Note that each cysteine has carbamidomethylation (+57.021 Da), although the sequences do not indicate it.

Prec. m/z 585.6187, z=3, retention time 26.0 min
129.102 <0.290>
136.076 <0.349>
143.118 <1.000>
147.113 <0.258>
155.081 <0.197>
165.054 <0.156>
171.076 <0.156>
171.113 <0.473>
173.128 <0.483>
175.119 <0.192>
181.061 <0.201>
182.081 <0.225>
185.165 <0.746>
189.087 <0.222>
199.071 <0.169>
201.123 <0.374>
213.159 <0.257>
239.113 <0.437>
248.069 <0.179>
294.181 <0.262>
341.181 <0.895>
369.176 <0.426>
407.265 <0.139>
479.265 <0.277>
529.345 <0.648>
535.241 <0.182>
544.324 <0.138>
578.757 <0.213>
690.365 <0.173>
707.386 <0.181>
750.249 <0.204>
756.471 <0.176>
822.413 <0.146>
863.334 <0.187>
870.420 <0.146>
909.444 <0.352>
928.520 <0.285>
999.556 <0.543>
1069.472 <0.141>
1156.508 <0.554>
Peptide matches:
1) ESGILVSCSDYHIFK (99%)
Formula: C78H119N19O25S; Theoretical neutral mass: 1753.8345 Da; Precursor mass error: -0.1 ppm; Matched intensity: 33%; Bonds covered: 9 of 14; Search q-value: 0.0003; Protein's organism: Acetivibrio thermocellus; Order not fixed by the main ion series: E1-V6
What each peak is:
1156.51: y9
369.18: b4-18
909.44: y7
136.08: imm(Y)
129.10: y1-18
294.18: y2
147.11: y1
189.09: a2
578.76: y9^2
535.24: y8^2
707.39: y5
690.37: y5-17
199.07: b2-18
822.41: y6
1069.47: y8
407.27: y3
544.32: y4

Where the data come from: Experimental condition: organism: SEM1b microbial consortium (Ruminiclostridium thermocellum, Coprothermobacter proteolyticus, Methanothermobacter thermautotrophicus and others); material: cells from culture; medium: spruce cellulose medium; time: 13 h. For digestion, trypsin was used. Acquisition: HCD on Q Exactive.